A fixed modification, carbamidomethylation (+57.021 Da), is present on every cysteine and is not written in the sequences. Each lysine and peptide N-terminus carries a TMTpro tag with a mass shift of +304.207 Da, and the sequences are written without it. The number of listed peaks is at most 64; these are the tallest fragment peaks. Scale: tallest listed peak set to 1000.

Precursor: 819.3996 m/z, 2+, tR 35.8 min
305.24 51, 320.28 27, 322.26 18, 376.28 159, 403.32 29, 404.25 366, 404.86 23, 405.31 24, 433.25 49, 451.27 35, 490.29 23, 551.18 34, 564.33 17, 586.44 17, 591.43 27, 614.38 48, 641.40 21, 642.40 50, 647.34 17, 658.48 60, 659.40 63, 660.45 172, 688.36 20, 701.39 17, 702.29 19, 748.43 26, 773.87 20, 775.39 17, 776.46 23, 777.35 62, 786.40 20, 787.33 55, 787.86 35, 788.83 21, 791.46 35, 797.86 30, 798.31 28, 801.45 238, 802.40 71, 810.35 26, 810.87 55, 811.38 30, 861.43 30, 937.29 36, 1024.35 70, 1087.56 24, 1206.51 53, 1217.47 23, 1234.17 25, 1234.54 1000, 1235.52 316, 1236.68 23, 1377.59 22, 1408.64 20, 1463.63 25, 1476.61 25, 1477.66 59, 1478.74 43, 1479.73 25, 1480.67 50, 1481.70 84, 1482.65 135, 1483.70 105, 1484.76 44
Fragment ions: y10 (1234.54), b1 (404.25), y10 13C (1235.52), a1 (376.28), y8 (1024.35), y6 (777.35), b3 (614.38), y7 (937.29), y4 (551.18), b5 (861.43), prec-H2O++ (810.35), b10 (1463.63), b7 (1087.56), y10-NH3 (1217.47), b4 (701.39), a3 (586.44)
Possible peptides:
1. VPISCPECSER (very strong)
PTMs: only the fixed ones | Calculated mass: 1636.7874 Da | Share of listed intensity explained: 51% | Residues whose order the peaks leave open: P2-I3, P6-E7, C8-E10

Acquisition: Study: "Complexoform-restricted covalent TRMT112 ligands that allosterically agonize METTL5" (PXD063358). Sample from Homo sapiens. Experimental condition: strain: Ramos; material: cells; extract: streptavidin enrichment of probe-labelled proteins (protein-directed ABPP); method: TMT multiplex, MS3, Orbitrap; multiplexed conditions: DMSO or competitors FWG-1A, FWG-1B, FWG-2A, FWG-2B (50 µM, 3 h) followed by alkyne probes FWG-3A, FWG-3B, FWG-4A, FWG-4B (10 µM, 1 h); fraction: 05. The peptides come from proteins digested with trypsin. The method of fragmentation was CID. Fragment m/z values are accurate only to about 0.5.